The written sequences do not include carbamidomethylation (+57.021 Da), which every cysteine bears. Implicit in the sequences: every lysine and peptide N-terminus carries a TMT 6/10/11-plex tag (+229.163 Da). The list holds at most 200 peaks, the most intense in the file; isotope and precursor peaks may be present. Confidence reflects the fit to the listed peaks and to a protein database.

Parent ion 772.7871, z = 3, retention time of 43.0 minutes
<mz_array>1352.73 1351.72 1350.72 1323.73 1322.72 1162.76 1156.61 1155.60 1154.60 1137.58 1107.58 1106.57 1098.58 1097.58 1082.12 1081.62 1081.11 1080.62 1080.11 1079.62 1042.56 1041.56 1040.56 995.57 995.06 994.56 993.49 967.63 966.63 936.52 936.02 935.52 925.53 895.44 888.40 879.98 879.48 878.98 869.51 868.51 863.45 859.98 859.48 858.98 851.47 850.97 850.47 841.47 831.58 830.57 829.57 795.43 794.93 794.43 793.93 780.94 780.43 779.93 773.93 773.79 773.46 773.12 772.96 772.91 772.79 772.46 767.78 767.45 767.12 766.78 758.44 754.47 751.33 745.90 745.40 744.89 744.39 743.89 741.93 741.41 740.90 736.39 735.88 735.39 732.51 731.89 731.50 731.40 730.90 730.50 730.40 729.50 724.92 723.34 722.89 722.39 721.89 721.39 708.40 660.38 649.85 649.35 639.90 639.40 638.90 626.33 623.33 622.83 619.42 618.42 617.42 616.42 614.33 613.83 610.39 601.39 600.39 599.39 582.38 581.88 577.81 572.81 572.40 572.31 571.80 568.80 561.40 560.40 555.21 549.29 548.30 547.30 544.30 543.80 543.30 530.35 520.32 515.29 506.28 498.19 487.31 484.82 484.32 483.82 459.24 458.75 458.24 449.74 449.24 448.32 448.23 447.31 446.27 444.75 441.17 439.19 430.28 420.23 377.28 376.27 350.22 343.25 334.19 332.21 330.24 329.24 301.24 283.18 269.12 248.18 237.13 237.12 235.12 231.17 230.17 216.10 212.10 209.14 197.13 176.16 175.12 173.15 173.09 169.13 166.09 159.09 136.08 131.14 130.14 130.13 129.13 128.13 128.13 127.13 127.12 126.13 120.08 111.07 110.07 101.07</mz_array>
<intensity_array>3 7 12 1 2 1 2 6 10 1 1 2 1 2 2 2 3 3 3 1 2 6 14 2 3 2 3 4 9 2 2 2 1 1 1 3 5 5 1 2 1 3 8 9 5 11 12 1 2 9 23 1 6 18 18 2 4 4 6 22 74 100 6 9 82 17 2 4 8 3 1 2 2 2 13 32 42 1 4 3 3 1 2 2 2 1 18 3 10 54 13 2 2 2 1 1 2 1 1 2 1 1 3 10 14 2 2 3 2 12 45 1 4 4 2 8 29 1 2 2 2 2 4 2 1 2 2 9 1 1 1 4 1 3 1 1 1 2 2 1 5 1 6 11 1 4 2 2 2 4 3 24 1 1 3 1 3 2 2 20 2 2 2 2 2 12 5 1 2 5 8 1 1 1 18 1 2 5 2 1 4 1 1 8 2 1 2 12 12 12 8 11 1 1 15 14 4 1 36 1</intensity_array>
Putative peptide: VTGLPGNGDGGPVHVLGIAK - confident
Formula: C98[13C]8H176N26[15N]2O29 | Mass error: +1.2 ppm | Matched intensity: 83% | Bond coverage: 17 of 19 | Source protein: Arginine biosynthesis bifunctional protein ArgJ (argJ, A0ABX6NF04) | Residues: 157-176 | Species: Oceanidesulfovibrio marinus
Ions assigned: 110.07 imm(H), 111.07 imm(H) M+1, 126.13 reporter, 127.12 reporter, 127.13 reporter, 128.13 reporter, 128.13 reporter, 129.13 reporter, 130.13 reporter, 130.14 reporter, 131.14 reporter, 169.13 int. PV-CO, 197.13 int. PV, 209.14 int. VH-CO, 212.10 int. GGP, 230.17 intact tag, 231.17 intact tag M+1, 237.13 int. VH, 269.12 int. PGN, 301.24 a1, 329.24 b1, 330.24 b1 M+1, 334.19 int. PVH, 350.22 int. HVL, 376.27 y1, 377.28 y1 M+1, 430.28 b2, 441.17 int. PGNGD, 447.31 y2, 448.32 y2 M+1, 483.82 y7++, 484.32 y7++ M+1, 484.82 y7++ M+2, 487.31 b3, 498.19 int. PGNGDG, 560.40 y3, 561.40 y3 M+1, 572.40 a4, 581.88 y9++, 582.38 y9++ M+1, 600.39 b4, 601.39 b4 M+1, 610.39 y10++, 617.42 y4, 618.42 y4 M+1, 619.42 y4 M+2, 638.90 y11++, 639.40 y11++ M+1, 639.90 y11++ M+2, 724.92 y13++, 730.50 y5, 731.50 y5 M+1, 732.51 y5 M+2, 735.39 b14-H2O++, 735.88 b14-NH3++, 744.39 b14++, 744.89 b14++ M+1, 745.40 b14++ M+2, 745.90 b14++ M+3, 754.47 b6, 766.78 parent-H2O+++, 767.12 parent-NH3+++, 767.45 parent-NH3+++ M+1, 767.78 parent-NH3+++ M+2, 772.79 parent+++, 773.12 parent+++ M+1, 773.46 parent+++ M+2, 773.79 parent+++ M+3, 793.93 b15++, 794.43 b15++ M+1, 794.93 b15++ M+2, 795.43 b15++ M+3, 829.57 y6, 830.57 y6 M+1, 831.58 y6 M+2, 841.47 b16-H2O++, 850.47 b16++, 850.97 b16++ M+1, 851.47 b16++ M+2, 858.98 y16++, 859.48 y16++ M+1, 859.98 y16++ M+2, 868.51 b7, 869.51 b7 M+1, 878.98 b17++, 879.48 b17++ M+1, 879.98 b17++ M+2, 925.53 b8, 935.52 b18++, 936.02 b18++ M+1, 936.52 b18++ M+2, 966.63 y7, 967.63 y7 M+1, 994.56 y19++, 995.06 y19++ M+1, 995.57 y19++ M+2, 1040.56 b9, 1041.56 b9 M+1, 1042.56 b9 M+2, 1097.58 b10, 1098.58 b10 M+1, 1137.58 b11-NH3, 1154.60 b11, 1155.60 b11 M+1, 1156.61 b11 M+2, 1162.76 y9, 1322.72 a13, 1323.73 a13 M+1, 1350.72 b13, 1351.72 b13 M+1, 1352.73 b13 M+2

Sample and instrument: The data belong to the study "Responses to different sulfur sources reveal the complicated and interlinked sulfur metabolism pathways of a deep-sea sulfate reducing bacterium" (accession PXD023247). The sample analysed here came from Oceanidesulfovibrio marinus. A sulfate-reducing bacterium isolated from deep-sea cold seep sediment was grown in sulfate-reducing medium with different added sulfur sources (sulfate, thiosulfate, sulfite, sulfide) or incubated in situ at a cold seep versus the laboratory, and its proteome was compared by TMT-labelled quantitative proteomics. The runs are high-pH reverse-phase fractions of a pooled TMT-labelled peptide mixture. The proteins had been digested by trypsin. Spectra were recorded on Q Exactive Plus using HCD fragmentation.